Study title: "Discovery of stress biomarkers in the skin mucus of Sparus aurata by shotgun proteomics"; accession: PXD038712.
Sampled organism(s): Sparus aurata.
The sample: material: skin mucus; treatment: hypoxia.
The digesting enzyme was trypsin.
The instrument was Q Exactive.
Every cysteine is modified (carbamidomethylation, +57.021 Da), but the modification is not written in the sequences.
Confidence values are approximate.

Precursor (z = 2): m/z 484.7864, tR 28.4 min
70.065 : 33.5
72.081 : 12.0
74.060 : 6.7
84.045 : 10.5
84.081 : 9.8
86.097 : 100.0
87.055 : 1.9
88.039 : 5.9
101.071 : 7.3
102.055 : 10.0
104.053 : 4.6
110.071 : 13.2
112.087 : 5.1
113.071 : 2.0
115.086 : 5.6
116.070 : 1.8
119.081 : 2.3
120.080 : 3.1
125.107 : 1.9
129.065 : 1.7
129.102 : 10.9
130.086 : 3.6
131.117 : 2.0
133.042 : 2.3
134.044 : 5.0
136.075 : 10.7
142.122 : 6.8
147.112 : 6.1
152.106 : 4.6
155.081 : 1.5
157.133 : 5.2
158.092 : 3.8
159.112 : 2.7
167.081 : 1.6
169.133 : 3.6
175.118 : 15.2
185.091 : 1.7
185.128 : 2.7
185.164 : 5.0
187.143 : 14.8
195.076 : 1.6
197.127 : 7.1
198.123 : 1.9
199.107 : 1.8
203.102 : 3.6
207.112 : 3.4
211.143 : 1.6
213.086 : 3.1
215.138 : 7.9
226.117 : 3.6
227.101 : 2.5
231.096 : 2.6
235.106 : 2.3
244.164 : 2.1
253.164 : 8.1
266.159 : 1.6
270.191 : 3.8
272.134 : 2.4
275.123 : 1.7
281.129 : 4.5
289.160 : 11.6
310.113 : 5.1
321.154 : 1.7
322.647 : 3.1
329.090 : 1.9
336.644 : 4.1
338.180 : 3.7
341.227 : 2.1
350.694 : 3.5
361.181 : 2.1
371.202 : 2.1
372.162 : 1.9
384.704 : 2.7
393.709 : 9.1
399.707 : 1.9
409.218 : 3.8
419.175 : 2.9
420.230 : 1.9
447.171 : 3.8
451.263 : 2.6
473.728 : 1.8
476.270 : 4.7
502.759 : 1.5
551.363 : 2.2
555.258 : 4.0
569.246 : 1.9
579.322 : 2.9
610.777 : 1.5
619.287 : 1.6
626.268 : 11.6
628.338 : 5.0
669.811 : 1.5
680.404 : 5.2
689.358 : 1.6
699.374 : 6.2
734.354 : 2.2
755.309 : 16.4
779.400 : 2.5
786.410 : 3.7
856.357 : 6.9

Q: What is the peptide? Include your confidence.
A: LRAPLENR [almost certain]

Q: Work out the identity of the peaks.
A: Imm-L/I 86.097; Imm-P 70.065; y1 175.118; y2 289.160; Imm-E-H2O 84.045; Imm-E 102.055; b2-NH3 253.164; y6 699.374; b6 680.404; Imm-R-NH3 112.087; y5 628.338; precursor-NH3 2+ 476.270; y1-NH3 158.092; b2 270.191; y2-NH3 272.134; b5 551.363; b3 341.227; Imm-N 87.055

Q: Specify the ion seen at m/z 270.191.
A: m/z 270.191 is b2: the first 2 residues (LR), charge 1+.